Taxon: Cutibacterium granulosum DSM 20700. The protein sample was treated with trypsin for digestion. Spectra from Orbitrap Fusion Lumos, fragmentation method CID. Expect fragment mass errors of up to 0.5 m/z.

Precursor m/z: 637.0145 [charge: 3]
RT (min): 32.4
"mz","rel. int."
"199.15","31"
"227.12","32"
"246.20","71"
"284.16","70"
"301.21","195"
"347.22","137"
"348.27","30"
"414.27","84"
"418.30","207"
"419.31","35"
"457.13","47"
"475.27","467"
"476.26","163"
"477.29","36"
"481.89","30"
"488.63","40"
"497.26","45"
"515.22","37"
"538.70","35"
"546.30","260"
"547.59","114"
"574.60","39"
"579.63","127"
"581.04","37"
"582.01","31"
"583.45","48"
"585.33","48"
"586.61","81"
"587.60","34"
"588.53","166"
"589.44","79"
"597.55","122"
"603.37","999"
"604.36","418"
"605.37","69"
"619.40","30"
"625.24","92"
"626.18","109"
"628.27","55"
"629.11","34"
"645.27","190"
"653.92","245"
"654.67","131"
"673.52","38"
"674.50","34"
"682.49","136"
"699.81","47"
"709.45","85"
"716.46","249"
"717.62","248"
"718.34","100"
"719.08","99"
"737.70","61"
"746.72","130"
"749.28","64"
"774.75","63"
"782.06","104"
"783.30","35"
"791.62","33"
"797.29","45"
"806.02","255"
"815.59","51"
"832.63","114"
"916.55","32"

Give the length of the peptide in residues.
20 residues long.

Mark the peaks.
246.20 = y2 +AR; 347.22 = y3 +T; 418.30 = y4 +A; 475.27 = y5 +G; 546.30 = y6 +A; 603.37 = y7 +G; 716.46 = y8 +L; 815.59 = y9 +V; 916.55 = y10 +T; 497.26 = b10^2; 597.55 = b12^2 +TV; 653.92 = b13^2 +L; 682.49 = b14^2 +G; 718.34 = b15^2 +A; 746.72 = b16^2 +G; 782.06 = b17^2 +A; 832.63 = b18^2 +T; 585.33 = y7-H2O; 588.53 = b12-H2O^2 or y19-H2O^3; 419.31 = y4+i; 604.36 = y7+i

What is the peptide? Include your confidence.
  QAGVHQVSSVTVLGAGATAR | 99%

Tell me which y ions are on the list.
y2, y3, y4, y5, y6, y7, y8, y9 and y10.

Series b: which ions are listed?
b10, b12, b13, b14, b15, b16, b17 and b18.

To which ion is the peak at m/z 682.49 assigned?
You are looking at b14^2 at m/z 682.49, which corresponds to the first 14 residues (QAGVHQVSSVTVLG), charge 2+.